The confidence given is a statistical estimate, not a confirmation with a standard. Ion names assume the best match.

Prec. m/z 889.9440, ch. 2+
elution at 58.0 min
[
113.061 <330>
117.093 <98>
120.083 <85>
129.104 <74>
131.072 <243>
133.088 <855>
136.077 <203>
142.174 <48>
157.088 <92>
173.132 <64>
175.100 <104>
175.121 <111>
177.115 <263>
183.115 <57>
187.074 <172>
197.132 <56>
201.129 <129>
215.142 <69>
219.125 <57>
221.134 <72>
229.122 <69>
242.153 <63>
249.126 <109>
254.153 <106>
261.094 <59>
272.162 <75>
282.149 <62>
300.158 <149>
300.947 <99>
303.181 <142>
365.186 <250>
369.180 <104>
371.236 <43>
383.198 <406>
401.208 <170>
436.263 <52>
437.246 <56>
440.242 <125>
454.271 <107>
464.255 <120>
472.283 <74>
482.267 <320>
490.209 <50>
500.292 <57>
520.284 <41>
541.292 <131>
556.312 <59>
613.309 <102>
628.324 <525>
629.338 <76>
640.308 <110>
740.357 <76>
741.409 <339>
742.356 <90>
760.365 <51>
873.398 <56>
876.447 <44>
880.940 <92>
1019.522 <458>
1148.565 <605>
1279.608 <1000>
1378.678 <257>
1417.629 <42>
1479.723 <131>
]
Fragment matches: 175.121 [y_1], 303.181 [y_3], 440.242 [y_4], 541.292 [y_5], 628.324 [y_6], 741.409 [y_7], 1019.522 [y_9], 1148.565 [y_10], 1279.608 [y_11], 640.308 [y_11(2+)], 1378.678 [y_12], 1479.723 [y_13], 187.074 [b_2], 300.158 [b_3], 401.208 [b_4], 760.365 [b_7], 282.149 [b_3-H2O], 383.198 [b_4-H2O], 482.267 [b_5-H2O], 613.309 [b_6-H2O], 742.356 [b_7-H2O], 873.398 [b_8-H2O], 272.162 [a_3], 880.940 [precursor-H2O(2+)], 197.132 [int LT-H2O], 215.142 [int LT], 261.094 [int ME], 371.236 [int GLTV], 120.083 [imm. F]
Possible peptides:
  EGLTVMEMFISTHGAR (confident, 99%)
PTMs: none | Formula: C76H123N21O24S2 | Theoretical neutral mass: 1777.8491 Da | Mass error: +13.7 ppm | Explained intensity: 58% | Bonds covered: 12 of 15 | Precursor neutral mass: 1777.873 Da

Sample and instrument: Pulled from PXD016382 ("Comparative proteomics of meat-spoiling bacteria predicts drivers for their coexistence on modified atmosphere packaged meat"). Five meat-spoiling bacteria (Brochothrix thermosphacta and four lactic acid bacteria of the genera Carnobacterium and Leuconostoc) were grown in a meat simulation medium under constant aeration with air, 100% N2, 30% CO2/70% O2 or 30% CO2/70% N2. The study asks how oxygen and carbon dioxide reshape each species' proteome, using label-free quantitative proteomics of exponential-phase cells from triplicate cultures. Protease: trypsin. Tandem mass spectra were obtained on Q Exactive HF-X by means of HCD fragmentation.